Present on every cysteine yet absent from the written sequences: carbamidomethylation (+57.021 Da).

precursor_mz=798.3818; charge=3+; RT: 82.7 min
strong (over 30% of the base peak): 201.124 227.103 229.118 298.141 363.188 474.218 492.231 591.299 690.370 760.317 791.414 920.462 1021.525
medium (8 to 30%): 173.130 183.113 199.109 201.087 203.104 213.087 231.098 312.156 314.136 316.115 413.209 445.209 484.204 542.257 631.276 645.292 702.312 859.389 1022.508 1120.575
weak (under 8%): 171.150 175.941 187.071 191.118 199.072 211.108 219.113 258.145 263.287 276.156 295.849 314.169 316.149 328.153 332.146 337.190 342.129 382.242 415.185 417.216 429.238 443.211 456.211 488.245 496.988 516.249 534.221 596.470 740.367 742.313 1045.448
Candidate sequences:
1. ADPEAFAEDVVEVTETVVESEK: 98%
Molecular formula: C103H161N23O42; Monoisotopic mass: 2392.1169 Da; Precursor error: +2.8 ppm; Explained intensity: 57%; Bonds covered: 13 of 21; Precursor neutral mass: 2392.124 Da; Order not shown by the fragments: A1-D2, P3-A5, E8-V10, V11-E12, V13-T14, E21-K22
Interpreted peaks:
* 187.071 = b2+
* 258.145 = y2-H2O+
* 276.156 = y2+
* 298.141 = int. PEA
* 314.136 = int. TET-H2O
* 314.169 = int. DVV
* 316.115 = int. AED
* 316.149 = int. VES
* 332.146 = int. TET
* 342.129 = int. DPE
* 363.188 = y3+
* 415.185 = int. AEDV
* 429.238 = int. VEVT
* 443.211 = int. EDVV
* 445.209 = int. PEAF
* 456.211 = a5+
* 474.218 = y4-H2O+
* 484.204 = b5+
* 492.231 = y4+
* 516.249 = int. PEAFA
* 591.299 = y5+
* 631.276 = b6+
* 645.292 = int. PEAFAE
* 690.370 = y6+
* 702.312 = b7+
* 791.414 = y7+
* 920.462 = y8+
* 1045.448 = b10+
* 1120.575 = y10+

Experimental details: Enzyme used for proteolysis: trypsin.